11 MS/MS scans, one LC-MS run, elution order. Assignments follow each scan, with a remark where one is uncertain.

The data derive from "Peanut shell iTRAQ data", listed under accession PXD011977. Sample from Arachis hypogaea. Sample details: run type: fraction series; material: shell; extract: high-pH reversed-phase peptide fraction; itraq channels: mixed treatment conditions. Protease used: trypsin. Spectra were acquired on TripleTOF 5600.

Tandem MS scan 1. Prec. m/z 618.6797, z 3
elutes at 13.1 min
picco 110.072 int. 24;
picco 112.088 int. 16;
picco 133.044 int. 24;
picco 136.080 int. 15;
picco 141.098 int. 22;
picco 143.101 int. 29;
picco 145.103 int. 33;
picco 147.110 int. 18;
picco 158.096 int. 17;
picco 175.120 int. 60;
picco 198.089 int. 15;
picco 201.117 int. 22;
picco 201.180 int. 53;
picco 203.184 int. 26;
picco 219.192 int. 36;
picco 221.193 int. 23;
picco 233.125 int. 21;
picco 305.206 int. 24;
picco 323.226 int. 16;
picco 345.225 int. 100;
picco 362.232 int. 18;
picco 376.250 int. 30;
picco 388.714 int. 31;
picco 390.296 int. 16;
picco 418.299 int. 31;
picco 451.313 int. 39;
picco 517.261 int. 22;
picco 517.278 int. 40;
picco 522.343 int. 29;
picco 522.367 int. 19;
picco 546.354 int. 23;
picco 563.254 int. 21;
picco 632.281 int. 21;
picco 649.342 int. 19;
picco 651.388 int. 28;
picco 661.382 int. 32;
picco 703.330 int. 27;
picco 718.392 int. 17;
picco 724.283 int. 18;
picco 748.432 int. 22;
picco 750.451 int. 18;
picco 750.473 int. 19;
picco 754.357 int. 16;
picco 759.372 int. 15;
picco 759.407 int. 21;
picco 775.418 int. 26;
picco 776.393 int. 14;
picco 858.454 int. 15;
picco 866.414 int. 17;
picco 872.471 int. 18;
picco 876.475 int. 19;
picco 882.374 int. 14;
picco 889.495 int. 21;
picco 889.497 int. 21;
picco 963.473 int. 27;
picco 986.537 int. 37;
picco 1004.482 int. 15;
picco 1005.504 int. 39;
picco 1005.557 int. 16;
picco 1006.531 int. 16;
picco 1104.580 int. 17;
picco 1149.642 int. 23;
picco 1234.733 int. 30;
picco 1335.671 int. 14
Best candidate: [+304.2054]-IQN[+0.9840]GGTEVVEAK[+304.2054]
Assignment confidence: confident, 99%
Other candidates: none
Formula: C66[13C]14H136N20[15N]2O27 | Precursor mass error: -9.9 ppm | Explained intensity: 20%
Fragment annotation: 390.296 a1, 418.299 b1, 451.313 y1, 546.354 b2, 651.388 y3, 661.382 b3, 718.392 b4, 750.473 y4, 775.418 b5, 858.454 b6-H2O, 876.475 b6, 1005.504 b7, 1104.580 b8

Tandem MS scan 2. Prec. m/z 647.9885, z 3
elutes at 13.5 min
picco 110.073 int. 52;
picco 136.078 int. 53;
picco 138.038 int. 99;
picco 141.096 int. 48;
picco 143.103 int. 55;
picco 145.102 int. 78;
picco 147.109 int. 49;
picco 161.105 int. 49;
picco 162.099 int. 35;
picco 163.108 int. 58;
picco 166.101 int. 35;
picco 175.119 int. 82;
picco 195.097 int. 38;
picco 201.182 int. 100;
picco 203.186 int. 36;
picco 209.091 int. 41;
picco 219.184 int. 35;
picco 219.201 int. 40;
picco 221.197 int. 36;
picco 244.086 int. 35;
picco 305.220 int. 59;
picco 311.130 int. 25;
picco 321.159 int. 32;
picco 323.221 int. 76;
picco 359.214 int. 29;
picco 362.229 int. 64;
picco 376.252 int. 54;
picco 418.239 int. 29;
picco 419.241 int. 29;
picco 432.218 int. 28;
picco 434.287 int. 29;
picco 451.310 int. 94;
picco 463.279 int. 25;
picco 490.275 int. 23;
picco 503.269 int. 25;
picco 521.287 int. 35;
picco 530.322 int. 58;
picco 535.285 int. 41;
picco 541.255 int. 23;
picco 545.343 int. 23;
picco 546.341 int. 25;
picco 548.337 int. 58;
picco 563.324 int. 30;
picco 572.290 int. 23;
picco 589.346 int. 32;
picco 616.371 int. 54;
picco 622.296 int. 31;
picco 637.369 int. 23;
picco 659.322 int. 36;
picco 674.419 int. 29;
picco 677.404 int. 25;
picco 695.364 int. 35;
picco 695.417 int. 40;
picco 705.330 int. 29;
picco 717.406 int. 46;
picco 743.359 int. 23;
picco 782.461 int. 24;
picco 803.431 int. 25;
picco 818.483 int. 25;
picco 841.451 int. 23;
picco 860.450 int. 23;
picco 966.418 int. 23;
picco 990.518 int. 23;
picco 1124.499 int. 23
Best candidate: [+304.2054]-TN[+0.9840]DSAGDGTTTASVLAR
Assignment confidence: leaning, 75%
Other candidates: something else [doubtful, 25%]
Fragment annotation: 175.119 y1, 359.214 y7(2+), 503.269 b2-H2O, 521.287 b2, 545.343 y5, 616.371 y6, 705.330 b4-H2O, 818.483 y8, 966.418 b7, 1124.499 b9

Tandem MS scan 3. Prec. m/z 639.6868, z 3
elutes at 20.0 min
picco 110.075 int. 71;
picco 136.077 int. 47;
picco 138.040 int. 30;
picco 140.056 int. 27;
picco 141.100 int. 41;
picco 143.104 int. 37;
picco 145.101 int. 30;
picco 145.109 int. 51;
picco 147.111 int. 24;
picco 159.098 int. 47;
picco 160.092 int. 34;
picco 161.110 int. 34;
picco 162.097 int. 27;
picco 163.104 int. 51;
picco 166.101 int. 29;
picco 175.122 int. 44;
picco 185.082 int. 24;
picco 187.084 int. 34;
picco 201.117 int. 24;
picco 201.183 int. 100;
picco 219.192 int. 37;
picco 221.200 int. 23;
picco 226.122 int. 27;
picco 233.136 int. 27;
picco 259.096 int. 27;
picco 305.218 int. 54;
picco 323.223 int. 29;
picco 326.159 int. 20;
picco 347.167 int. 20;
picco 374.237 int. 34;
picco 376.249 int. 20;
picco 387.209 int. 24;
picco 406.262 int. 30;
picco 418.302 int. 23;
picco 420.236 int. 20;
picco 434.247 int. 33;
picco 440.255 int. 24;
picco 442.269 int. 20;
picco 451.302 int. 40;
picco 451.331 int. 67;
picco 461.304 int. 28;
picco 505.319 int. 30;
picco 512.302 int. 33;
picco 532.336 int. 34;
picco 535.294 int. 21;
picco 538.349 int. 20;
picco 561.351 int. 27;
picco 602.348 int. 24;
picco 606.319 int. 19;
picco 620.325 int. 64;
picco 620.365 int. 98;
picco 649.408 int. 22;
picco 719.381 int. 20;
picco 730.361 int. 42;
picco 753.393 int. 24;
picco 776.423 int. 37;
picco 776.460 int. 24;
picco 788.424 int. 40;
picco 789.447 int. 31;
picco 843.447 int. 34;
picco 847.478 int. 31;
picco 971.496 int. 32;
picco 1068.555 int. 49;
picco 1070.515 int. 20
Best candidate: [+304.2054]-TVDVGAPQLSMHSIR with an M+2 precursor
Assignment confidence: fairly confident, 90%
Other candidates: none
Formula: C75[13C]7H139N24[15N]O25S | Explained intensity: 21%
Fragment annotation: 175.122 y1, 406.262 b1, 505.319 b2, 512.302 y4, 602.348 b3-H2O, 620.365 b3, 730.361 y6, 776.460 b5, 843.447 y7, 847.478 b6, 971.496 y8, 1068.555 y9

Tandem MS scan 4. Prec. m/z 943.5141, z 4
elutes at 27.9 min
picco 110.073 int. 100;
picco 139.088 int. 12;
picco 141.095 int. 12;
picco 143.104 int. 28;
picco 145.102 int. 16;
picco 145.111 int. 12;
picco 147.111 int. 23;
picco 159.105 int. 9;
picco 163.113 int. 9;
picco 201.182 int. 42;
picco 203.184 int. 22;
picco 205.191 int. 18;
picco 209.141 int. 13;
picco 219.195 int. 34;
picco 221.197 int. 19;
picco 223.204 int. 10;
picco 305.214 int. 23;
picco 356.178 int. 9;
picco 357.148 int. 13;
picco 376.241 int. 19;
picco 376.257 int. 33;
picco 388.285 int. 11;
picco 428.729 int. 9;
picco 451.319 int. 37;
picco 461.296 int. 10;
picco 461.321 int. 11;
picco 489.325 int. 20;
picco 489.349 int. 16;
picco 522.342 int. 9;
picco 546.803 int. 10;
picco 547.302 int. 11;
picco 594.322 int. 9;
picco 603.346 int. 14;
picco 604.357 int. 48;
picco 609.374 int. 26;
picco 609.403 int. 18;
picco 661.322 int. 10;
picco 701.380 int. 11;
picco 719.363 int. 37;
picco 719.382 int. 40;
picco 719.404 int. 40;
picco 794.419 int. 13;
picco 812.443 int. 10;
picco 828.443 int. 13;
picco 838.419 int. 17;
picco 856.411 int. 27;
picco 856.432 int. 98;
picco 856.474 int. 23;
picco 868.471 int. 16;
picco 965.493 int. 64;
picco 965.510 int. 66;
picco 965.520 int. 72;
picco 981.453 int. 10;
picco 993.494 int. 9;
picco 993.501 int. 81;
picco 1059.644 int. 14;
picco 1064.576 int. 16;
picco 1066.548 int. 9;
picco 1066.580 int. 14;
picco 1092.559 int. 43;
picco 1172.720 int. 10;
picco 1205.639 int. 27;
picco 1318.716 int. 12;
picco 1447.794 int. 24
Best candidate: [+304.2054]-ALN[+0.9840]DHHVLLEGTLLK[+304.2054]PNMVTPGSDSAK[+304.2054]
Assignment confidence: confident, 98%
Other candidates: none
Formula: C145[13C]21H276N43[15N]3O50S | Precursor mass error: -14.1 ppm | Explained intensity: 53%
Fragment annotation: 110.073 imm. H, 376.241 b1, 428.729 b5(2+), 451.319 y1, 489.325 b2, 594.322 b8-H2O(2+), 604.357 b3, 609.374 y3, 701.380 b4-H2O, 719.382 b4, 794.419 y5-NH3, 828.443 a5, 838.419 b5-H2O, 856.432 b5, 868.471 y6, 965.510 a6, 965.520 y7, 993.501 b6, 1064.576 a7, 1066.580 y8, 1092.559 b7, 1205.639 b8, 1318.716 b9, 1447.794 b10

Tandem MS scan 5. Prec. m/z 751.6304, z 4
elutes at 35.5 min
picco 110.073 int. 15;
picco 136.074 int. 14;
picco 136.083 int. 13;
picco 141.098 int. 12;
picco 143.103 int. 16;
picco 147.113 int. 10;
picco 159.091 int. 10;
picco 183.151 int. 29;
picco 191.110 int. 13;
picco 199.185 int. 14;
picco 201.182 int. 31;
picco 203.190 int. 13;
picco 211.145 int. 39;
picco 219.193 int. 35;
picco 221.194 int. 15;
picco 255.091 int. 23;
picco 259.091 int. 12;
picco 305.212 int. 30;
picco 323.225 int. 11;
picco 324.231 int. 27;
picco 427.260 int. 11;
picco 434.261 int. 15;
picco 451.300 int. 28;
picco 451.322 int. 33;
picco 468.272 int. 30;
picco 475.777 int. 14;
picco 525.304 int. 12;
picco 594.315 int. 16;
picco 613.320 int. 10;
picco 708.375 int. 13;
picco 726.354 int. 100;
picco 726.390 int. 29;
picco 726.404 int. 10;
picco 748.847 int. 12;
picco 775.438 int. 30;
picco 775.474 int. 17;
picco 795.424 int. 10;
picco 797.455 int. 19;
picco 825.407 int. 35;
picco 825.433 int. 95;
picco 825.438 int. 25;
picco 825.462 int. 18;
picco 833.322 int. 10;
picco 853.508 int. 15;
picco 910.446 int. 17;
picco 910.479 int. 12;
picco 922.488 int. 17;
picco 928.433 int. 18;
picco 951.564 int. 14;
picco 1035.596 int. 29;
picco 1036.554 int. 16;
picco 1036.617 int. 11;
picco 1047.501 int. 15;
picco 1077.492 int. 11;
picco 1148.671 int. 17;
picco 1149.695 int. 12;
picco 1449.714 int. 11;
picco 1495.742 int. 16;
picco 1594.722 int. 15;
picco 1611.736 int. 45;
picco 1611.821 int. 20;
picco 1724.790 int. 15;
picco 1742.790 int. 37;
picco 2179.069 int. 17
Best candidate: [+304.2054]-YGSNVPLLLMNSFN[+0.9840]THDDTQK[+304.2054]
Assignment confidence: tentative, 55%
Other candidates: [+304.2054]-YGSNVPLLLMN[+0.9840]SFNTHDDTQK[+304.2054] [doubtful, 30%]
The site of the modification is ambiguous.
Fragment annotation (best match): 110.073 imm. H, 136.074 imm. Y, 305.212 whole tag, 451.322 y1, 468.272 b1, 525.304 b2, 594.315 b3-H2O, 708.375 b4-H2O, 825.438 b5, 910.479 y5, 922.488 b6, 928.433 y13(2+), 1035.596 b7, 1148.671 b8, 1594.722 y11-NH3, 1611.736 y11, 1724.790 y12-H2O, 1742.790 y12, 2179.069 y16

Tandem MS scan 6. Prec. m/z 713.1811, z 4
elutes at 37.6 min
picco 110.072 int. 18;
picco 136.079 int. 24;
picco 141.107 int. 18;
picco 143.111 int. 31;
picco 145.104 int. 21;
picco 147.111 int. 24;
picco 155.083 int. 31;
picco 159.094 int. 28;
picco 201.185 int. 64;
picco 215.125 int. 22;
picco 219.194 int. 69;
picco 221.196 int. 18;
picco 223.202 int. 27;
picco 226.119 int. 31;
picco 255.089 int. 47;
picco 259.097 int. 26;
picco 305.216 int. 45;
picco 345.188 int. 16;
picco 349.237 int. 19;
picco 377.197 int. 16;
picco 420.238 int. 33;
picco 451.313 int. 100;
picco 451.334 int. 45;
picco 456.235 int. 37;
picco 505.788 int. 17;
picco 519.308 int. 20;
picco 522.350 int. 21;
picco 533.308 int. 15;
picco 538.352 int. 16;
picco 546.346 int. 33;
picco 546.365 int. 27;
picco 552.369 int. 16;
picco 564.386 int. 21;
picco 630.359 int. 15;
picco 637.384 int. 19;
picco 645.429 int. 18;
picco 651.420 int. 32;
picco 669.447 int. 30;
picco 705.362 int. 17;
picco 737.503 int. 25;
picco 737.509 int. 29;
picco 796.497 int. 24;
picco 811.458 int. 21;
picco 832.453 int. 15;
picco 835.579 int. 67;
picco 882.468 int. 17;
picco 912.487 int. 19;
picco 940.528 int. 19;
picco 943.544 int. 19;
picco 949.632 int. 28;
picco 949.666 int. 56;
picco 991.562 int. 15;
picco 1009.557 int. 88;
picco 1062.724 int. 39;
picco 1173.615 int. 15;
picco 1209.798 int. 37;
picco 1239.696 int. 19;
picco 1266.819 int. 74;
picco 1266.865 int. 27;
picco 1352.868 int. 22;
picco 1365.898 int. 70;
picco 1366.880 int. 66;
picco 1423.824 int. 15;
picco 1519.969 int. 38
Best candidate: [+304.2054]-K[+304.2054]VIIFGVPGAFTPTC[+57.0215]SLK[+304.2054] with an M+2 precursor
Assignment confidence: fairly confident, 90%
Other candidates: none
Formula: C112[13C]21H219N30[15N]3O32S | Explained intensity: 33%
Fragment annotation: 226.119 int(PGA), 451.313 y1, 651.420 y3, 737.509 b1, 811.458 y4, 912.487 y5, 949.666 b3, 991.562 y6-H2O, 1009.557 y6, 1062.724 b4, 1209.798 b5, 1266.819 b6, 1365.898 b7, 1519.969 b9

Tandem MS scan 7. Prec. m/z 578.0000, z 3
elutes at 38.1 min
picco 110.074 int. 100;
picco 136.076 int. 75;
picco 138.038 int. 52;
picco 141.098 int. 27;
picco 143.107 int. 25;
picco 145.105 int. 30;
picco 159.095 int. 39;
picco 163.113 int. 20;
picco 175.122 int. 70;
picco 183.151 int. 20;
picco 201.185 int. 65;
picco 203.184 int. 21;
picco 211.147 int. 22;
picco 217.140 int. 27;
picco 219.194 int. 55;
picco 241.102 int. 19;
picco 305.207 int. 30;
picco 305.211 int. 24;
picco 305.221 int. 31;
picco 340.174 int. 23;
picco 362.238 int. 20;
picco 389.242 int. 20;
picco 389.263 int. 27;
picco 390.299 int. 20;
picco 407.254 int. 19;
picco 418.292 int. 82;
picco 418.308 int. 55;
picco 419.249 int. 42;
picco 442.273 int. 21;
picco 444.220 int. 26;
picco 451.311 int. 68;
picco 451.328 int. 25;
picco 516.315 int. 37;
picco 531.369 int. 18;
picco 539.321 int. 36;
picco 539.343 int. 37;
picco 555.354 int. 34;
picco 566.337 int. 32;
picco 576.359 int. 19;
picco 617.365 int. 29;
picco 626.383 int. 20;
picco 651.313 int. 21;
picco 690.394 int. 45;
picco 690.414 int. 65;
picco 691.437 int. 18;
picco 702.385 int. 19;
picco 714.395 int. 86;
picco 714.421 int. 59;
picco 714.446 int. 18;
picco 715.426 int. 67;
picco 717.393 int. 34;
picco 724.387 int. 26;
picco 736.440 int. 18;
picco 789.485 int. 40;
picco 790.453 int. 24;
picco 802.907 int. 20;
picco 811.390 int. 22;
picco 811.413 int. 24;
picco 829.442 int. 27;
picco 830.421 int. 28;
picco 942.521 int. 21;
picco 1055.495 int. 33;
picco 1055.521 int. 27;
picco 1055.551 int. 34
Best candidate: [+304.2054]-TLGNVIDPLDTIR with an M+1 precursor
Assignment confidence: fairly confident, 85%
Other candidates: something else [doubtful, 15%]
Formula: C69[13C]7H131N20[15N]O24 | Explained intensity: 18%
Fragment annotation: 175.122 y1, 576.359 b3, 617.365 y5, 690.414 b4, 714.421 y6, 715.426 y6+i, 789.485 b5, 829.442 y7, 942.521 y8

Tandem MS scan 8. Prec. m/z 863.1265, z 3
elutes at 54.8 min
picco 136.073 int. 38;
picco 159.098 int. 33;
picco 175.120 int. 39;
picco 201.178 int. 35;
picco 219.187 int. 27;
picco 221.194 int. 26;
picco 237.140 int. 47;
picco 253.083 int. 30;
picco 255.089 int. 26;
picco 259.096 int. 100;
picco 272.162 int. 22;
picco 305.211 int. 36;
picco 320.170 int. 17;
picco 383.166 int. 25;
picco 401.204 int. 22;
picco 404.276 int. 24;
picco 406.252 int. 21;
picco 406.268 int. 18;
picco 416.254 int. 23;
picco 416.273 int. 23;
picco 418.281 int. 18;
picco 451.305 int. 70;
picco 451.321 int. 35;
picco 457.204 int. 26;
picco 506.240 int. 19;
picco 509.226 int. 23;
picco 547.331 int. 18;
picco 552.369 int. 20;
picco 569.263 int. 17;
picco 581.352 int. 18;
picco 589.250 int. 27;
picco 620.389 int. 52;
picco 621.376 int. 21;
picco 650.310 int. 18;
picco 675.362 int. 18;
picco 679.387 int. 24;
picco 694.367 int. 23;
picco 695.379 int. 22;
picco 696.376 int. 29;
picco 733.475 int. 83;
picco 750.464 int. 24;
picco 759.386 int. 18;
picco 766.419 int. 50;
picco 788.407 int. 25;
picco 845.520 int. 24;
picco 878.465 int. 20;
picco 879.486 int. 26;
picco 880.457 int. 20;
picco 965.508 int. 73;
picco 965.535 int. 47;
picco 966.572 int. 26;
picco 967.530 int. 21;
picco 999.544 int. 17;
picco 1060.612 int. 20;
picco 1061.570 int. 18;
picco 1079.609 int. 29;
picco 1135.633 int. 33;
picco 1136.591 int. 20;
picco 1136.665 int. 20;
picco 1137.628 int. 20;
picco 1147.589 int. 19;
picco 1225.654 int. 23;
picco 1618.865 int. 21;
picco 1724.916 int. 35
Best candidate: [+304.2054]-TTLIEPTSGNMGISLAFMGALR with an M+3 precursor
Assignment confidence: fairly confident, 85%
Other candidates: something else [doubtful, 15%]
Formula: C106[13C]7H190N29[15N]O34S2 | Explained intensity: 21%
Fragment annotation: 175.120 y1, 305.211 whole tag, 406.268 b1, 416.254 y4, 620.389 b3, 694.367 y6, 733.475 b4, 965.535 y9, 1060.612 b7, 1061.570 y10-NH3, 1135.633 y11

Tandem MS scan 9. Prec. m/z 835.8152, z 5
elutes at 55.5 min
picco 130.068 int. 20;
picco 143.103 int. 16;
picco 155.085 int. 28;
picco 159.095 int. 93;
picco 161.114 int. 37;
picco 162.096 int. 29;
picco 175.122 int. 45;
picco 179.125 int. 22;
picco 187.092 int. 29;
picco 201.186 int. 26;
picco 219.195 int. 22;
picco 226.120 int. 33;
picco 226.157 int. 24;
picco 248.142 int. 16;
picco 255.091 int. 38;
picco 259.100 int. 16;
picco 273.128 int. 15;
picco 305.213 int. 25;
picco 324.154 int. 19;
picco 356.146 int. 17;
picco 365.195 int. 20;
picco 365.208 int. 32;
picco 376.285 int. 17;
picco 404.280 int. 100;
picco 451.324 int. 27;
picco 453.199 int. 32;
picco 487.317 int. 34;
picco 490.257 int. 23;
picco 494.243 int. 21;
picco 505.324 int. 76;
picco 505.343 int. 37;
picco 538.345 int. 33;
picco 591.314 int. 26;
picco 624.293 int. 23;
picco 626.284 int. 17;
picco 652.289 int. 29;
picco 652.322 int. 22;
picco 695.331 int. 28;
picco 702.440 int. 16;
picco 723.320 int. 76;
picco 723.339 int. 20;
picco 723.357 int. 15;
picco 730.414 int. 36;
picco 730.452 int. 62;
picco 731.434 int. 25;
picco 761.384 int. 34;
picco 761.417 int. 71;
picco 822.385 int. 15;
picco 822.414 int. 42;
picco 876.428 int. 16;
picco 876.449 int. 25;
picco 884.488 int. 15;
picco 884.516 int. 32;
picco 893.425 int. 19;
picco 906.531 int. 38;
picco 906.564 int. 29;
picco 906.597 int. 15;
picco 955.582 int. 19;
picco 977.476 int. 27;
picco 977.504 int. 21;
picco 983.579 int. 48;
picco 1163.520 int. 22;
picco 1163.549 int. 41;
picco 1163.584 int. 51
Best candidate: [+304.2054]-VTPQPGVPPEEAGAAVAAESSTGTWTTIWTDGLTSLDR with an M+2 precursor
Assignment confidence: fairly confident, 90%
Other candidates: none
Formula: C176[13C]7H286N47[15N]O63 | Explained intensity: 37% | Source protein: Ribulose bisphosphate carboxylase large chain (Ahy_A01g002343, A0A445EQR5) | Position in protein: 12-49
Fragment annotation: 175.122 y1, 305.213 whole tag, 324.154 int(PPE), 356.146 int(PEE), 376.285 a1, 404.280 b1, 453.199 int(PPEE), 487.317 b2-H2O, 490.257 y4, 505.324 b2, 591.314 y5, 730.452 b4, 761.417 y7, 876.449 y8, 884.516 b6, 977.476 y9, 983.579 b7, 1163.584 y10

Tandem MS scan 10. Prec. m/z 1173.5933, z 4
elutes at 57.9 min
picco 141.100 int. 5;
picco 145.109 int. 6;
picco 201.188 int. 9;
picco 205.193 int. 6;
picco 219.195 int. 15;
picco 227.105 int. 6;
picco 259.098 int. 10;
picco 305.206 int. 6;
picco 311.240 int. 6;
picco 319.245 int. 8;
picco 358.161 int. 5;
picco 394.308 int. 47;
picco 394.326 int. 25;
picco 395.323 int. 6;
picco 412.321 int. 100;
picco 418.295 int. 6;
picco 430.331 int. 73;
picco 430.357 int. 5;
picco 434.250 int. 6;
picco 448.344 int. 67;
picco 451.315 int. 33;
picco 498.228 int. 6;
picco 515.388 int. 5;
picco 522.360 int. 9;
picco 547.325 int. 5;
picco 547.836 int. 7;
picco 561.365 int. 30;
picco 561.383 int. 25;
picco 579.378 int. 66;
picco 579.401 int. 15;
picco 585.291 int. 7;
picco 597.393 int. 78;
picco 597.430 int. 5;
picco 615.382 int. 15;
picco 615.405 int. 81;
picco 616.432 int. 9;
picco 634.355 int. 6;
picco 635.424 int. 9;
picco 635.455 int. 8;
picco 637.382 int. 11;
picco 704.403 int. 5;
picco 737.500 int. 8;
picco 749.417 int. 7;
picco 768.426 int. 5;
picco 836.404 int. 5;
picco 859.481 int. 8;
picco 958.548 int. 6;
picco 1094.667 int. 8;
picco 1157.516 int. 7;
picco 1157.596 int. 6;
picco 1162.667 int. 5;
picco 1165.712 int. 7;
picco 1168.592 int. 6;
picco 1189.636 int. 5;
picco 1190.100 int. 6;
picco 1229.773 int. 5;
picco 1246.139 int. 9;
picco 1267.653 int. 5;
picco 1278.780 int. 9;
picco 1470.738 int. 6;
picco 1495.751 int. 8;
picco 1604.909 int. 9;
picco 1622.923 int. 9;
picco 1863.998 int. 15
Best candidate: [+304.2054]-ESIN[+0.9840]SFQGVLDGK[+304.2054]YDDLPEQSFYMVGGIEEVIAK[+304.2054]
Assignment confidence: tentative, 45%
Other candidates: [+304.2054]-ESINSFQ[+0.9840]GVLDGK[+304.2054]YDDLPEQSFYMVGGIEEVIAK[+304.2054] [doubtful, 10%]; something else [tentative, 45%]
The site of the modification is ambiguous.
Fragment annotation (best match): 434.250 b1, 451.315 y1, 522.360 y2, 1157.596 y18(2+), 1168.592 b8, 1246.139 b17(2+), 1267.653 b9, 1495.751 b11

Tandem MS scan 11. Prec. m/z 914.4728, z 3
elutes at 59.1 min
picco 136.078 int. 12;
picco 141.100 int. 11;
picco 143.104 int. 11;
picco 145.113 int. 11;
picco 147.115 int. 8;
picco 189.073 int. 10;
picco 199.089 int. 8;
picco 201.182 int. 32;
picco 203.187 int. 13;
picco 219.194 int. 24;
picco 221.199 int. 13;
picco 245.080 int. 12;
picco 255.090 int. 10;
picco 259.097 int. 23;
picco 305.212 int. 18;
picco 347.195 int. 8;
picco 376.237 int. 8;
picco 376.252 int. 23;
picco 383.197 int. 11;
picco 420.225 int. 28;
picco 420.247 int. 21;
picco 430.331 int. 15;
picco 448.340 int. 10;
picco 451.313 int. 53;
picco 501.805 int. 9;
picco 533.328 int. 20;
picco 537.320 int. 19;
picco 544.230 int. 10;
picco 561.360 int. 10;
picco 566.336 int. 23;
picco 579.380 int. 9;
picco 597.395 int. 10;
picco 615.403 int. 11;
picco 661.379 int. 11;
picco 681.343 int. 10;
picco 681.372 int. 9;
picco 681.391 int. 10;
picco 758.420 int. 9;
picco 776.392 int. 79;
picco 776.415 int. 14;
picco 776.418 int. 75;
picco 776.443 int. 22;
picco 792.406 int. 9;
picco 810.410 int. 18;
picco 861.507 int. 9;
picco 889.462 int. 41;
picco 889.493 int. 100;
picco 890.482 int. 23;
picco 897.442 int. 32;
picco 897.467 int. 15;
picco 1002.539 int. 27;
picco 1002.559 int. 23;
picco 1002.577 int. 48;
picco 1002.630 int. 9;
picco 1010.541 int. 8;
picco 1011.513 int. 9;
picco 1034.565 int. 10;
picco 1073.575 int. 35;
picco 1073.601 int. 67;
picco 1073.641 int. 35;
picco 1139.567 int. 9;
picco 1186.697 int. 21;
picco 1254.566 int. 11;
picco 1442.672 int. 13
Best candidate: [+304.2054]-N[+0.9840]LQDIIAILGMDELSEDDK[+304.2054]
Assignment confidence: confident, 98%
Other candidates: none
Formula: C104[13C]14H197N27[15N]2O42S | Precursor mass error: -12.3 ppm | Explained intensity: 37%
Fragment annotation: 305.212 whole tag, 420.247 b1, 451.313 y1, 533.328 b2, 566.336 y2, 661.379 b3, 681.372 y3, 776.415 b4, 792.406 y4-H2O, 810.410 y4, 889.493 b5, 897.442 y5, 1002.577 b6, 1010.541 y6, 1073.601 b7, 1139.567 y7, 1186.697 b8, 1442.672 y10